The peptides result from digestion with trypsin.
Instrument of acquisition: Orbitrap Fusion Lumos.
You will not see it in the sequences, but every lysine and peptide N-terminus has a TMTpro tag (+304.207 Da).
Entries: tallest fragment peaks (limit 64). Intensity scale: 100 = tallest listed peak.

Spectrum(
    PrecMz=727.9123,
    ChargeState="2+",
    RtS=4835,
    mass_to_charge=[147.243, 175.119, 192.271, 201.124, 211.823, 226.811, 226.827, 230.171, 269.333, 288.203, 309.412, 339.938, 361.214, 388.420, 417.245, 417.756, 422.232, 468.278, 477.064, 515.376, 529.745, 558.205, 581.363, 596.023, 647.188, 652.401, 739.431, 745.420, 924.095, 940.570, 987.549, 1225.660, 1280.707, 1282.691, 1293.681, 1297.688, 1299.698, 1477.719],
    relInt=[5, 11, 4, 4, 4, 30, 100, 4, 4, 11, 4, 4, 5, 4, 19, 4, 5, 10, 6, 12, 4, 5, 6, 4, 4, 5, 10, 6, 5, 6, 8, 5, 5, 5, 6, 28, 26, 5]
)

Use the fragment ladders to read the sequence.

Precursor: m/z 727.9123; charge: 2+; neutral mass: 1453.810 Da.

y fragments, read from the C-terminus, starting with one water and one proton (19.018):
y1 175.119: +156.101 = R
y2 288.203: +113.084 = L/I
y3 417.245: +129.042 = E
y(n) 987.549: +570.304 = a stretch that the mass alone does not identify
Subtracting the last y ion from MH+: 467.27 = Y with the terminal +304.21

b ions: N-terminus first, starting mass one proton (1.007):
b1 468.278: +467.271 = Y with the terminal +304.21
b2 581.363: +113.085 = L/I
b3 652.401: +71.038 = A
b4 739.431: +87.030 = S
b(n) 1280.707: +541.276 = a stretch that the mass alone does not identify
(MH+ - H2O) less the final b ion: 156.10 = R

b 739.431 plus y 417.245 differs from the neutral mass plus two protons by 299.15 = a gap consistent with L/I + W

Reading, N- to C-terminus: YLAS[299.15 Da]ELR (unresolved stretches are given as masses). Any L could be I.

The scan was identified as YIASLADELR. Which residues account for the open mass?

The gap of 299.15 is LAD, calculated 299.148.
Calculated mass 1453.810 Da; observed 1453.810 Da.

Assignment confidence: 0.99
Interpreted peaks: y1 at 175.119 | y2 at 288.203 | y3 at 417.245 | y9 at 987.549 | b1 at 468.278 | b2 at 581.363 | b3 at 652.401 | b4 at 739.431 | b9 at 1280.707